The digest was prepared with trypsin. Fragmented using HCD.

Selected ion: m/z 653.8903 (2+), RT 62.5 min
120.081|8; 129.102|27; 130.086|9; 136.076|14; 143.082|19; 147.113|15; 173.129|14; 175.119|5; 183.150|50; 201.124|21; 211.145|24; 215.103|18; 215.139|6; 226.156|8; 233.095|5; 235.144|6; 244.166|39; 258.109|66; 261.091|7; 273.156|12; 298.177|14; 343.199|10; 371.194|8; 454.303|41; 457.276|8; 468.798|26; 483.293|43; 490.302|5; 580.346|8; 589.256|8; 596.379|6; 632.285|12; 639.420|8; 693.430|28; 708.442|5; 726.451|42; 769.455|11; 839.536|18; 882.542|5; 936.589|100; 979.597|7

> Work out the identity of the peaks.
m/z 129.102: y1-H2O
m/z 130.086: y1-NH3
m/z 143.082: b1
m/z 147.113: y1
m/z 173.129: int IS-CO
m/z 183.150: int IP-CO
m/z 201.124: int IS
m/z 211.145: int IP
m/z 226.156: y2-H2O
m/z 244.166: y2
m/z 258.109: b2
m/z 273.156: int SGK
m/z 298.177: int PIS
m/z 343.199: a3
m/z 371.194: b3
m/z 454.303: y4
m/z 468.798: y9++
m/z 483.293: int PISGK
m/z 580.346: int PISGKP
m/z 639.420: y6
m/z 708.442: y7-H2O
m/z 726.451: y7
m/z 839.536: y8
m/z 936.589: y9

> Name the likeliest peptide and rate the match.
(carb)-VDIPISGKPLPK
Confidence: confident, 99%

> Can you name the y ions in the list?
y1, y2, y4, y6, y7, y8 and y9.

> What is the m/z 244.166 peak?
Ion y2 is the peak at m/z 244.166: the last 2 residues (PK), charge 1+.

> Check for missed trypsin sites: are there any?
No missed sites.

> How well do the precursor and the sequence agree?
The m/z should be 653.8901 in theory, so the error is +0.3 ppm.